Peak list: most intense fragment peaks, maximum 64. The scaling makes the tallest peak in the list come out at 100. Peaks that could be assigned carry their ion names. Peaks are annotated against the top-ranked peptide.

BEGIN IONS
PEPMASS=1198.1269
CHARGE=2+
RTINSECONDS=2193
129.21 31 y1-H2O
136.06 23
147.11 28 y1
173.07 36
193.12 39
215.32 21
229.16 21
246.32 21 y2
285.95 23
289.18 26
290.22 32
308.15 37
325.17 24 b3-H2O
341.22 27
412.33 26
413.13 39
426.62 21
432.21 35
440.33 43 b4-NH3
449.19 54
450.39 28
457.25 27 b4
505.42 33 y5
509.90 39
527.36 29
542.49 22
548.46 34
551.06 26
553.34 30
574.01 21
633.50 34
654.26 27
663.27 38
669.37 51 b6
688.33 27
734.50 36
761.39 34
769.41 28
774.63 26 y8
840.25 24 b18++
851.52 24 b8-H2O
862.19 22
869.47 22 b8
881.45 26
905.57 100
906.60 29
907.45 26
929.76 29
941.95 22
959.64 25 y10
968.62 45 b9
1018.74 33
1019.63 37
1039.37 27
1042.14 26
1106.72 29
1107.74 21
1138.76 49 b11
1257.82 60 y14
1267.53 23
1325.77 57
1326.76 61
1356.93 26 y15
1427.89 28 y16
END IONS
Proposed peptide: KDVNPDEAVAVGAAVQGGVLSGDVK (0.99)
Modified residues: none | Monoisotopic mass: 2394.2391 Da | Share of listed intensity explained: 28% | Neutral mass: 2394.239 Da

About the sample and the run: The sample was obtained from Buchnera aphidicola str. APS (Acyrthosiphon pisum). Tests a procedure to isolate flagellum basal body complexes from the membrane of the aphid endosymbiont Buchnera aphidicola. Samples were taken at five successive purification steps (lysate, pH 10, first spin, third spin, final pellet) and analysed by proteomics to follow the enrichment of flagellum-related proteins. Sample details: strain: APS (symbiont of Acyrthosiphon pisum); material: Buchnera cells isolated from pea aphids; host: Acyrthosiphon pisum line LSR1, 4th instar. Enzymatic digestion was performed using trypsin. The data come from Orbitrap Fusion. Fragment masses are of low resolution, good to about 0.5 m/z.